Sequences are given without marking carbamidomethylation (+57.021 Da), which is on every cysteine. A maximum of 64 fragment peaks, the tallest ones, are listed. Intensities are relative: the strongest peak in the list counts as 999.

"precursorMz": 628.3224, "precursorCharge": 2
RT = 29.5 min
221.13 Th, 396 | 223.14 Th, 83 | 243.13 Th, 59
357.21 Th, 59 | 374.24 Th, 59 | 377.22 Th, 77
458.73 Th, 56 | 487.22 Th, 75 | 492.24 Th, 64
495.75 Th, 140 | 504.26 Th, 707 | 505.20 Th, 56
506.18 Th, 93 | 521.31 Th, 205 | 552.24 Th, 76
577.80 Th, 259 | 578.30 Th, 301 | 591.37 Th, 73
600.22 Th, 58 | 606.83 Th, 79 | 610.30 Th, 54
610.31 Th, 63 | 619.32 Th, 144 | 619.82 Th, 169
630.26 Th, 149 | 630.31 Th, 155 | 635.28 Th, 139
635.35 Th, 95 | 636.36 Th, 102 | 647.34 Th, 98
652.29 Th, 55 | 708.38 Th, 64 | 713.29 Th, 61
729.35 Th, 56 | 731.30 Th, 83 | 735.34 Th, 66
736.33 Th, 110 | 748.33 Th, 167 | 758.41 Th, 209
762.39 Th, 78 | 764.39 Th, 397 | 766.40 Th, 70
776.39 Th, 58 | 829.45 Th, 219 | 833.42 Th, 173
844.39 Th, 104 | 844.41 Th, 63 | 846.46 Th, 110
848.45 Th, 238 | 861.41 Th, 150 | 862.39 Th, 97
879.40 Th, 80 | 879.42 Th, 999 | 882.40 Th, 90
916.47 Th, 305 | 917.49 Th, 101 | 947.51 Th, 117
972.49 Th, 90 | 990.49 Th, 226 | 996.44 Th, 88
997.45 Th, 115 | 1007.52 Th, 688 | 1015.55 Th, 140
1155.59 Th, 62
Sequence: TFKDENFNLK [99%]
Mods: none | Elemental formula: C57H86N14O18 | Bond coverage: 8 of 9 | Neutral mass: 1254.630 Da | Order not shown by the fragments: L9-K10
Fragment matches: 374.24 is y3; 521.31 is y4; 635.35 is y5; 764.39 is y6; 879.42 is y7; 1007.52 is y8; 504.26 is y8++; 577.80 is y9++; 377.22 is b3; 492.24 is b4; 735.34 is b6; 882.40 is b7; 996.44 is b8; 357.21 is y3-NH3; 861.41 is y7-H2O; 862.39 is y7-NH3; 990.49 is y8-NH3; 495.75 is y8-NH3++; 221.13 is a2; 619.32 is parent-H2O++; 619.82 is parent-NH3++; 487.22 is internal-KDEN; 506.18 is internal-DENF; 578.30 is y9++ iso1

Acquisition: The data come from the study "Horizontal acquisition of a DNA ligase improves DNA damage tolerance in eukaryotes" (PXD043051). Taxon: Adineta vaga. Experimental condition: material: whole animal soluble protein extract. The peptides result from digestion with trypsin. Spectrometer: timsTOF Pro.